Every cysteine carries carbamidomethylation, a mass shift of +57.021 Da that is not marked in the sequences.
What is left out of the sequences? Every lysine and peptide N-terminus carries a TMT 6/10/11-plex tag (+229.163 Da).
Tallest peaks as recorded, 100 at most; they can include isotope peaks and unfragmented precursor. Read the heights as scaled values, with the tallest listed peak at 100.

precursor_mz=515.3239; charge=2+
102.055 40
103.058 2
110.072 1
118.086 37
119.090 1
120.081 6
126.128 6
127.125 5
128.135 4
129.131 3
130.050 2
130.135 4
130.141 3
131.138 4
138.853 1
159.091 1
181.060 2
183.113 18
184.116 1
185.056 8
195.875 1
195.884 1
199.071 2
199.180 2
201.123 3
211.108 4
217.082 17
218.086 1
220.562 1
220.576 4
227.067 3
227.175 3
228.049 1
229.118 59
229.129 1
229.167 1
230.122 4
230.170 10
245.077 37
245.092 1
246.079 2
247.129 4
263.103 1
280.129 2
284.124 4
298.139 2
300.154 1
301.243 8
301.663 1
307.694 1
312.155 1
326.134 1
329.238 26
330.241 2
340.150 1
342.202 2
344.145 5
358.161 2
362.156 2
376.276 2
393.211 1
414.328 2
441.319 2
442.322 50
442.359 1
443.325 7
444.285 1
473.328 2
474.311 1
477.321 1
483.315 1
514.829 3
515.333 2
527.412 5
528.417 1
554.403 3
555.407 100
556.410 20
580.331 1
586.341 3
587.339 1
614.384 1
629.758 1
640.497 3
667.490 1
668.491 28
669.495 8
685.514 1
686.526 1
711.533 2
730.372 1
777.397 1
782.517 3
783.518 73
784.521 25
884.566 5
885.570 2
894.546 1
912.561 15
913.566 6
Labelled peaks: 118.086 (y1 +V); 247.129 (y2 +E); 362.156 (y3 +D); 329.238 (b1 +V); 442.322 (b2 +L); 555.407 (b3 +L); 668.491 (b4 +L); 783.518 (b5 +D); 912.561 (b6 +E); 229.118 (y2-H2O); 344.145 (y3-H2O); 894.546 (b6-H2O); 301.243 (a1); 414.328 (a2); 527.412 (a3); 640.497 (a4); 884.566 (a6); 199.180 (int. LL-CO); 217.082 (int. DE-CO); 227.067 (int. DE-H2O); 227.175 (int. LL); 245.077 (int. DE); 340.150 (int. LDE-H2O); 342.202 (int. LLD); 358.161 (int. LDE); 102.055 (Imm-E); 230.170 (intact tag); 126.128 (reporter ion); 127.125 (reporter ion); 128.135 (reporter ion); 129.131 (reporter ion); 130.135 (reporter ion); 130.141 (reporter ion); 131.138 (reporter ion); 103.058 (Imm-E isotope); 119.090 (y1 isotope); 218.086 (int. DE-CO isotope); 230.122 (y2-H2O isotope); 246.079 (int. DE isotope); 330.241 (b1 isotope); 443.325 (b2 isotope); 528.417 (a3 isotope); 556.410 (b3 isotope); 669.495 (b4 isotope); 784.521 (b5 isotope); 885.570 (a6 isotope); 913.566 (b6 isotope)
Interpretation: VLLLDEV (98%)
Modifications: only the fixed ones | Monoisotopic mass: 1028.6321 Da | Precursor error: +1.2 ppm | Bonds covered: 6 of 6 | Measured neutral mass: 1028.633 Da | Cleavage: one end was not made by the enzyme | Stretches of unproven order: none

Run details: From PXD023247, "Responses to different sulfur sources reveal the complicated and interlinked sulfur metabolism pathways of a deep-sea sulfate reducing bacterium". The sample is from Oceanidesulfovibrio marinus. Experimental condition: run type: fraction series; strain: CS1; material: cells. Proteins were cut into peptides with trypsin. Tandem mass spectra were obtained on Q Exactive Plus by means of HCD fragmentation.